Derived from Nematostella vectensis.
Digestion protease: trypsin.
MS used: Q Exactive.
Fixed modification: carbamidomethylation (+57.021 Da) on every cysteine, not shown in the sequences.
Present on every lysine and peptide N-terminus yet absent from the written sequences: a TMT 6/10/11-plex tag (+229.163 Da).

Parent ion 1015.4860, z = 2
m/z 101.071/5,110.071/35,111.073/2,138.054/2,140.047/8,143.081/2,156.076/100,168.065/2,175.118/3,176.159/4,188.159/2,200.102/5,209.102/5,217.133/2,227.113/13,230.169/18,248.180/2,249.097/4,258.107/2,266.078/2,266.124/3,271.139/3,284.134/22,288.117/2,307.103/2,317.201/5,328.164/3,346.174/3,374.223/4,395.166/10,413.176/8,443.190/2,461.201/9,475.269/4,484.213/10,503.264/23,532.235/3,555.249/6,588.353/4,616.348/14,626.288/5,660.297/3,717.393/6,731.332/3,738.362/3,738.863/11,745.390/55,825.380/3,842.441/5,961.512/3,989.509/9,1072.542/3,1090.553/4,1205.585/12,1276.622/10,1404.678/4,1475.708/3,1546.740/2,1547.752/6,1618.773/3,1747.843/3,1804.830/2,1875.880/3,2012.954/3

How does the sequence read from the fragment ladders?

A precursor at m/z 1015.4860 with charge 2+ means a neutral mass of 2028.957 Da.

y ions, from the C-terminus, starting at water plus a proton (19.018):
y1 156.076: +137.058 = H
y2 227.113: +71.037 = A
y3 284.134: +57.021 = G
y4 413.176: +129.042 = E
y5 484.213: +71.037 = A
y6 555.249: +71.036 = A
y7 626.288: +71.039 = A
y9 825.380: +199.092 = maybe A + Q; order not shown
From the final y ion to the full peptide (MH+): 1204.58 = a gap that this step does not resolve

b-ion series, N-terminus onward, starting at 1.007 (a proton):
b1 317.201: +316.194 = S with the terminal +229.16
b2 374.223: +57.022 = G
b3 503.264: +129.041 = E
b4 616.348: +113.084 = L/I
b5 745.390: +129.042 = E
b6 842.441: +97.051 = P
b7 989.509: +147.068 = F
b8 1090.553: +101.044 = T
b9 1205.585: +115.032 = D
b10 1276.622: +71.037 = A
b11 1404.678: +128.056 = Q
b12 1475.708: +71.030 = A
b13 1546.740: +71.032 = A

So the match is SGEIEPFTDAQAAAEGAH, and its mass works out to 2028.959 Da. These steps cannot tell L from I.

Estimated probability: 99%
Ion assignments: 156.08: y(1) +H, 227.11: y(2) +A, 284.13: y(3) +G, 413.18: y(4) +E, 484.21: y(5) +A, 555.25: y(6) +A, 626.29: y(7) +A, 825.38: y(9) +AQ, 317.20: b(1) +S, 374.22: b(2) +G, 503.26: b(3) +E, 616.35: b(4) +I, 745.39: b(5) +E, 842.44: b(6) +P, 989.51: b(7) +F, 1090.55: b(8) +T, 1205.59: b(9) +D, 1276.62: b(10) +A, 1404.68: b(11) +Q, 1475.71: b(12) +A, 1546.74: b(13) +A, 209.10: y(2)-H2O, 266.12: y(3)-H2O, 395.17: y(4)-H2O, 1072.54: b(8)-H2O, 475.27: a(3), 588.35: a(4), 717.39: a(5), 961.51: a(7), 143.08: int. AA, 200.10: int. AQ, 258.11: int. AEG, 271.14: int. AQA, 288.12: int. TDA, 328.16: int. PFT-H2O, 346.17: int. PFT, 461.20: int. PFTD, 532.24: int. PFTDA, 660.30: int. PFTDAQ, 101.07: Q immonium, 110.07: H immonium, 230.17: whole tag